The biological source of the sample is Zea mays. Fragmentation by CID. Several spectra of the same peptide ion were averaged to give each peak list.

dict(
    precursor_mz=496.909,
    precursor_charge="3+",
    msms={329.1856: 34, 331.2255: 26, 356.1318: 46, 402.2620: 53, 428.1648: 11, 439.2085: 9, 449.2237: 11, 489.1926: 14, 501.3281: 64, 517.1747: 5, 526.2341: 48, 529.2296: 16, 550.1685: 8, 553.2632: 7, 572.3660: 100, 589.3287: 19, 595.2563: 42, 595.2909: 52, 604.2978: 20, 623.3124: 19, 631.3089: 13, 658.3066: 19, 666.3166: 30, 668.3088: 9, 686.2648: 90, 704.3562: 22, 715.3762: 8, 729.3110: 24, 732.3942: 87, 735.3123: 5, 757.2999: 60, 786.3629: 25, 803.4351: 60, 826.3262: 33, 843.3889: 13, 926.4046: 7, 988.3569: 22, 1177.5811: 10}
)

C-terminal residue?
Lysine [K].

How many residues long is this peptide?
Length: 14 residues.

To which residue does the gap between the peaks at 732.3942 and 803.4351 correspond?
Difference 71.0409, in line with alanine (A) (residue mass 71.0371).

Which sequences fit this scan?
SMHVAC[Carbamidomethyl]AC[Carbamidomethyl]AVAALK (prob. 99%)

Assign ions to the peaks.
y3 (331.2255), b3 (356.1318), y4 (402.2620), internal MHVA (439.2085), y5 (501.3281), b5 (526.2341), y6 (572.3660), b6 (686.2648), y7-NH3 (715.3762), a7 (729.3110), y7 (732.3942), b7 (757.2999), y8 (803.4351), b9 (988.3569)

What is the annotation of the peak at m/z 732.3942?
The peak at m/z 732.3942 comes from y7, that is, the last 7 residues (CAVAALK), charge 1+.

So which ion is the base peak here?
mz=572.3660; ion=y6; description=the last 6 residues (AVAALK), charge 1+